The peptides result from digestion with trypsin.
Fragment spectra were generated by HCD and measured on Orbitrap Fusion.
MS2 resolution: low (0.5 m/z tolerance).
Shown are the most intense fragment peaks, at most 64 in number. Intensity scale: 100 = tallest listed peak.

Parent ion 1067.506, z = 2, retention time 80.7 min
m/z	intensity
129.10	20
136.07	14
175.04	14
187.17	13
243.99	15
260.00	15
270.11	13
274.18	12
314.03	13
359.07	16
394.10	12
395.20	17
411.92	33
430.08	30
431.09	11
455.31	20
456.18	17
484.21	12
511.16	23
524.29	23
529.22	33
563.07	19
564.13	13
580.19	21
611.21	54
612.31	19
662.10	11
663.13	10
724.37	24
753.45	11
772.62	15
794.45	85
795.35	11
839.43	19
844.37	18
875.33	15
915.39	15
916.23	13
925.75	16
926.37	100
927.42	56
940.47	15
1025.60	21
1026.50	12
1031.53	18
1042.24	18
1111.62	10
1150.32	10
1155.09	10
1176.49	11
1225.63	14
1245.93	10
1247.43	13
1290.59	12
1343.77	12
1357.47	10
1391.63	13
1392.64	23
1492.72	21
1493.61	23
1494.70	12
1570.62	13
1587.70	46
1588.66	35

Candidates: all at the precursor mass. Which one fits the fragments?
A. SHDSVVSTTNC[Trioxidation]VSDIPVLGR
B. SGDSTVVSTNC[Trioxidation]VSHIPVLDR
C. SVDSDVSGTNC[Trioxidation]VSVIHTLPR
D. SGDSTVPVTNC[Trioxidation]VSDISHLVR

Answer: D
Matched ions (b and y): 2 for A, 5 for B, 3 for C and 15 for D.

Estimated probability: 0.90
Ions assigned:
175.04 → y1
260.00 → b3
274.18 → y2
430.08 → b5-H2O
431.09 → b5-H2O isotope
524.29 → y4
529.22 → b6-H2O
611.21 → y5
612.31 → y5 isotope
724.37 → y6
794.45 → y14^2
839.43 → y7
844.37 → b9
926.37 → y8
927.42 → y8 isotope
940.47 → b10-H2O
1025.60 → y9
1026.50 → y9 isotope
1176.49 → y10
1290.59 → y11
1391.63 → y12
1587.70 → y14
1588.66 → y14 isotope